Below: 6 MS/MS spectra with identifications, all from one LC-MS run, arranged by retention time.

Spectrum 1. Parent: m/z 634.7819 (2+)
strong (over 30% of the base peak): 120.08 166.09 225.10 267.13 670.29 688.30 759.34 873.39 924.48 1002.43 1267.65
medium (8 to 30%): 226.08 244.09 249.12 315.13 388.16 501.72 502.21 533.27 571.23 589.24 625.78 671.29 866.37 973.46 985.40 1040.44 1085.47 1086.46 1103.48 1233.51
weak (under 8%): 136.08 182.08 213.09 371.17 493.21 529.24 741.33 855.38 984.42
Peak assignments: y1 +F (166.09) | y2 +T (267.13) | b2 +SH (225.10) | b3 +Y (388.16) | b4 +N (502.21) | b5 +S (589.24) | b6 +V (688.30) | b7 +A (759.34) | b8 +N (873.39) | b9 +E (1002.43) | b9^2+ (501.72) | b10 +T (1103.48) | y2-H2O (249.12) | b5-H2O (571.23) | b6-H2O (670.29) | b7-H2O (741.33) | b7-H2O^2+ (371.17) | b8-H2O (855.38) | b9-H2O (984.42) | b9-NH3 (985.40) | b9-NH3^2+ (493.21) | b10-H2O (1085.47) | b10-NH3 (1086.46) | parent-H2O^2+ (625.78) | int NE-H2O (226.08) | int NE (244.09) | int ANE (315.13) | imm F (120.08) | imm Y (136.08)
Best candidate: SHYNSVANETF
Confidence: 99%
Calculated mass: 1267.5469 Da
Matched intensity: 80%
Backbone bonds with an ion: 9 of 10
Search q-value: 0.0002
From protein: Fanconi anemia group I protein (FANCI, Q9NVI1)
Organism: Homo sapiens

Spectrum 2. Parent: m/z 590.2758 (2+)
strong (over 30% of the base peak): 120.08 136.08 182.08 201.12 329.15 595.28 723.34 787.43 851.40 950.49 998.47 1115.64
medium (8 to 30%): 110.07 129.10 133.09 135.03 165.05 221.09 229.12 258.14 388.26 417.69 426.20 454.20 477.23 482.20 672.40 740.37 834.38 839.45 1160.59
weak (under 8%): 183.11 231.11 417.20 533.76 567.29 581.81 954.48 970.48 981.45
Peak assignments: y1 +Y (182.08) | y2 +F (329.15) | b4 (482.20) | b5 +I (595.28) | b6 +Q (723.34) | b7 +Q (851.40) | b7^2+ (426.20) | b8 +F (998.47) | b7-NH3 (834.38) | b7-H2O^2+ (417.20) | b7-NH3^2+ (417.69) | b8-NH3 (981.45) | a4 (454.20) | a5 (567.29) | a8 (970.48) | imm H (110.07) | imm F (120.08) | imm Y (136.08)
Best candidate: DTQHIQQFY
Confidence: 99%
Calculated mass: 1178.5356 Da
Matched intensity: 59%
Backbone bonds with an ion: 5 of 8
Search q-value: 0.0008
From protein: Nuclear receptor subfamily 4 group A member 2 (NR4A2, P43354)
Organism: Homo sapiens

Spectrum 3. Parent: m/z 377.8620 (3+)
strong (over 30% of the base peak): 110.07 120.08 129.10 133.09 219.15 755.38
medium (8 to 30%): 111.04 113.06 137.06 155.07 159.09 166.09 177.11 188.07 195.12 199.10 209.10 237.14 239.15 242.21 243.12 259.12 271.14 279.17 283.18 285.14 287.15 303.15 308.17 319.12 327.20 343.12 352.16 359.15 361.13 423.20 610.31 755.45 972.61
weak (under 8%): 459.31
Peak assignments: y1 +F (166.09) | y2 +H (303.15) | y5 +HGI (610.31) | b2 +AH (209.10) | b3 +V (308.17) | b4 +D (423.20) | y2-H2O (285.14) | int HVD (352.16) | imm H (110.07) | imm F (120.08)
Best candidate: AHVDVHGIHF
Confidence: 99%
Calculated mass: 1130.5621 Da
Matched intensity: 31%
Backbone bonds with an ion: 6 of 9
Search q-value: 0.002
From protein: Malectin (MLEC, Q14165)
Organism: Homo sapiens

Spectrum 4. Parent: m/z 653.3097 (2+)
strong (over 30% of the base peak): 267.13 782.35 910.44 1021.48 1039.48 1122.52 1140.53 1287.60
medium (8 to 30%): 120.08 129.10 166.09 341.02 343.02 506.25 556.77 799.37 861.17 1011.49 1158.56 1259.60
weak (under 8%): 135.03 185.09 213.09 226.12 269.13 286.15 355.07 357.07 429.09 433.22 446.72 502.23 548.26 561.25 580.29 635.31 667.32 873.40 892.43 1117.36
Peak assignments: y1 +F (166.09) | y2 +T (267.13) | y7 (873.40) | b2 +ER (286.15) | b3 +F (433.22) | b4 +F (580.29) | b5 +S (667.32) | b6 +D (782.35) | b7 +K (910.44) | b8 +E (1039.48) | b9 +T (1140.53) | y9-H2O (1158.56) | b2-NH3 (269.13) | b7-H2O (892.43) | b7-H2O^2+ (446.72) | b8-H2O (1021.48) | b9-H2O (1122.52) | a8 (1011.49) | imm F (120.08)
Best candidate: ERFFSDKETF
Confidence: 99%
Calculated mass: 1304.6037 Da
Matched intensity: 68%
Backbone bonds with an ion: 8 of 9
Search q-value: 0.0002
From protein: ADP-dependent glucokinase (ADPGK, Q9BRR6)
Organism: Homo sapiens

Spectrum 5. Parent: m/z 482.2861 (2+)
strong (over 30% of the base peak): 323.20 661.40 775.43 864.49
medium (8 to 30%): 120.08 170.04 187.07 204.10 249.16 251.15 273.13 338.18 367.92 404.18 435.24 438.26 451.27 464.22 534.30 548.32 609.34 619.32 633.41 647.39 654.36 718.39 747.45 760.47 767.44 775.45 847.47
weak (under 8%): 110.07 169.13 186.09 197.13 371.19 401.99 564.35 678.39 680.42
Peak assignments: y2 +NA (204.10) | y6 (654.36) | y7 +L (767.44) | y8 +P (864.49) | b2 +VP (197.13) | b5 +LSH (534.30) | b6 +L (647.39) | b7 +I (760.47) | y2-H2O (186.09) | y2-NH3 (187.07) | y8-NH3 (847.47) | a2 (169.13) | int LSH (338.18) | int PLSH (435.24) | int LSHL (451.27) | int PLSHL (548.32) | int PLSHLI (661.40) | imm H (110.07)
Best candidate: VPLSHLINA
Confidence: 99%
Calculated mass: 962.5549 Da
Matched intensity: 53%
Backbone bonds with an ion: 6 of 8
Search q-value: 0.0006
From protein: ATP-dependent zinc metalloprotease YME1L1 (YME1L1, Q96TA2)
Organism: Homo sapiens

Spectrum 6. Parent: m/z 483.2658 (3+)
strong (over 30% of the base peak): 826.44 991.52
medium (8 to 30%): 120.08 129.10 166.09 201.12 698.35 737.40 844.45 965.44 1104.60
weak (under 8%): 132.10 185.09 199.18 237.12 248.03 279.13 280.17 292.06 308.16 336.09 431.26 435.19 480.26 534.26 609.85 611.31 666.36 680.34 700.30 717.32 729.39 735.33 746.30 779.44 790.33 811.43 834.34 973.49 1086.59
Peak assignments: y1 +F (166.09) | y6 (779.44) | y8 +PD (991.52) | y9 +L (1104.60) | y8-H2O (973.49) | y9-H2O (1086.59) | int LS (201.12) | int PDREL (611.31) | int PDRELS (698.35) | imm F (120.08)
Best candidate: ETILPDRELSKF
Confidence: 90%
Calculated mass: 1446.7718 Da
Matched intensity: 55%
Backbone bonds with an ion: 4 of 11
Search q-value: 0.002
From protein: Ral GTPase-activating protein subunit beta (RALGAPB, Q86X10)
Organism: Homo sapiens

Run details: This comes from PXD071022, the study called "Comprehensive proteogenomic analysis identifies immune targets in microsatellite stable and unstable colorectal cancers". The origin of the sample is Homo sapiens. Conditions of this sample: material: primary tumor tissue (colon); clinical group: colorectal adenocarcinoma; extract: HLA class I peptides (W6/32 immunoprecipitation). The analysis was done without digesting the sample with a protease. The mass spectrometer used for acquisition was Orbitrap Ascend.